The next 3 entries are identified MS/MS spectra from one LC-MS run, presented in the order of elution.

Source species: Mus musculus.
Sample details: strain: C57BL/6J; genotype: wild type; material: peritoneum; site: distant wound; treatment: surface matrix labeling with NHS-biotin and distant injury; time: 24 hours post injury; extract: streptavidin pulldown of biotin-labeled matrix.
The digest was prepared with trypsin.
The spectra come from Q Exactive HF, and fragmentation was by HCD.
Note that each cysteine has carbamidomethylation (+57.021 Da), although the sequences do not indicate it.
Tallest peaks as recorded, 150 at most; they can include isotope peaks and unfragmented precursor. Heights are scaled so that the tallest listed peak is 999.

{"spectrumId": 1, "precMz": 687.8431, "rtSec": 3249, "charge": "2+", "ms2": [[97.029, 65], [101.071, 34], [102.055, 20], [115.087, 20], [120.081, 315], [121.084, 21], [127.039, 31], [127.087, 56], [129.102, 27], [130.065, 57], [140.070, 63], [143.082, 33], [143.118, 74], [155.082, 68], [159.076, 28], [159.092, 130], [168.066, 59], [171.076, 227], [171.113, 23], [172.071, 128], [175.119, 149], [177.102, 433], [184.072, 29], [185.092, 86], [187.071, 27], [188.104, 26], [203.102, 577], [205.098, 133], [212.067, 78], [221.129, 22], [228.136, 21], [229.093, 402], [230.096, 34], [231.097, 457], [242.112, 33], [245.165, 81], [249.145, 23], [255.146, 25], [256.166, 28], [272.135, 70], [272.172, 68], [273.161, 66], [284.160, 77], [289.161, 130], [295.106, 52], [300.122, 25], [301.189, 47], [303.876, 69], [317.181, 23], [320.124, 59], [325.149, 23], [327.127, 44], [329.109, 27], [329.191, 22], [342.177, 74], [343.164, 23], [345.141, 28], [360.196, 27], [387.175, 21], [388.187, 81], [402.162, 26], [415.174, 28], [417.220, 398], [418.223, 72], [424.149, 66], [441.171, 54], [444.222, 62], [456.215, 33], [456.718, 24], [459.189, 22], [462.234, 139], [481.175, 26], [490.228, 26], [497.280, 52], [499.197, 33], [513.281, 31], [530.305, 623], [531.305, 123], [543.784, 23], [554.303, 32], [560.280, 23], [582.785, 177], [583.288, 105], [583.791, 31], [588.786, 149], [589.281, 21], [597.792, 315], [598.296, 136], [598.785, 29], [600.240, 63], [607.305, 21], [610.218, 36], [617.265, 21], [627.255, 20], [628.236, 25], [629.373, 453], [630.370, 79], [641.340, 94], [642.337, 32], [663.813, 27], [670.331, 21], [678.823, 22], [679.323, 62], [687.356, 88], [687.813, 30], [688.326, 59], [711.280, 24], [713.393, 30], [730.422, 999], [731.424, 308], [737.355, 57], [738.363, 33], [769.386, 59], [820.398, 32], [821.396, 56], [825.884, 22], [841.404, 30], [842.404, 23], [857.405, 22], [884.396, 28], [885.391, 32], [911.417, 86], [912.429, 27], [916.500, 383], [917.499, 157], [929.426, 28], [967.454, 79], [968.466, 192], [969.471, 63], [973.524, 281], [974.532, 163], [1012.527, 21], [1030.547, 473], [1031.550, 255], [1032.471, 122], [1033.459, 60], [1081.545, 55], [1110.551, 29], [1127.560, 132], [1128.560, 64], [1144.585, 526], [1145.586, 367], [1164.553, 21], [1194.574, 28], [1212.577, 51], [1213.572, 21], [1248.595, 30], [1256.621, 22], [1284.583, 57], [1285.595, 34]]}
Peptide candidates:
1. TENGGWTVIQNR 0.99
PTMs: none; Calculated monoisotopic mass: 1373.6688 Da; Backbone bonds with an ion: 10 of 11
Fragment annotation:
101.071 → Q immonium
102.055 → E immonium
159.092 → W immonium
172.071 → int(NG)
175.119 → y1
203.102 → a2
229.093 → int(NGG)
230.096 → int(NGG) M+1
231.097 → b2
272.135 → y2-NH3
289.161 → y2
327.127 → b3-H2O
345.141 → b3
402.162 → b4
415.174 → int(NGGW)
417.220 → y3
418.223 → y3 M+1
441.171 → b5-H2O
444.222 → int(GWTV)
513.281 → y4-NH3
530.305 → y4
531.305 → y4 M+1
627.255 → b6-H2O
628.236 → b6-NH3
629.373 → y5
679.323 → parent-NH3(2+)
713.393 → y6-NH3
730.422 → y6
731.424 → y6 M+1
916.500 → y7
917.499 → y7 M+1
973.524 → y8
974.532 → y8 M+1
1012.527 → y9-H2O
1030.547 → y9
1031.550 → y9 M+1
1127.560 → y10-NH3
1128.560 → y10-NH3 M+1
1144.585 → y10
1145.586 → y10 M+1

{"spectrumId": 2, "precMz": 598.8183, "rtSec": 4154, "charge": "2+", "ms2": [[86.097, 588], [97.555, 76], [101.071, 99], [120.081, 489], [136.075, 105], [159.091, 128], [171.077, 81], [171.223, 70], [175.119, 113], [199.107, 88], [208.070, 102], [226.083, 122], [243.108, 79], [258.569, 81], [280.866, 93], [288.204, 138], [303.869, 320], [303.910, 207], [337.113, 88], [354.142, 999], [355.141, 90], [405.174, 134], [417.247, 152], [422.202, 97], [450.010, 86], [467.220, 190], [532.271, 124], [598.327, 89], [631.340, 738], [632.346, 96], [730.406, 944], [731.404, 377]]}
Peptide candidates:
1. [Gln->pyro-Glu]-QNQIVVDEIR 0.99
PTMs: cyclisation to pyroglutamate on the N-terminus; Calculated monoisotopic mass: 1195.6197 Da; Backbone bonds with an ion: 8 of 9
Fragment annotation:
86.097 → L/I immonium
101.071 → Q immonium
175.119 → y1
208.070 → b2-H2O
226.083 → b2
243.108 → int(NQ)
288.204 → y2
337.113 → b3-NH3
354.142 → b3
417.247 → y3
467.220 → b4
532.271 → y4
631.340 → y5
632.346 → y5 M+1
730.406 → y6
731.404 → y6 M+1

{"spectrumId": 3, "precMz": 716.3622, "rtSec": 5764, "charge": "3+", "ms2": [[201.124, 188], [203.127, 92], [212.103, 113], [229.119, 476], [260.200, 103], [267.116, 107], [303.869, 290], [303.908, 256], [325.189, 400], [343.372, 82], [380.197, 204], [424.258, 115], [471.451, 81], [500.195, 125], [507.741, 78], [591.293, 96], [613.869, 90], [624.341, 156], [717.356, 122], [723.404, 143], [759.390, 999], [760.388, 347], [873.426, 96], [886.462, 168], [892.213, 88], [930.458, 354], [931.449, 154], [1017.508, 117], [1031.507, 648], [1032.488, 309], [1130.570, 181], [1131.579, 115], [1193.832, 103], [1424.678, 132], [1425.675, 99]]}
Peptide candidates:
1. VEAPNLVYMVTGNPASDEIK 0.99
PTMs: none; Calculated monoisotopic mass: 2146.0616 Da; Backbone bonds with an ion: 11 of 19
Fragment annotation:
201.124 → a2
212.103 → int(PN)
229.119 → b2
260.200 → y2
325.189 → int(PNL)
380.197 → y7(2+)
424.258 → int(PNLV)
507.741 → y10-NH3(2+)
591.293 → y5
624.341 → b6
723.404 → b7
759.390 → y7
760.388 → y7 M+1
873.426 → y8
886.462 → b8
930.458 → y9
1017.508 → b9
1031.507 → y10
1130.570 → y11
1131.579 → y11 M+1
1424.678 → y13
1425.675 → y13 M+1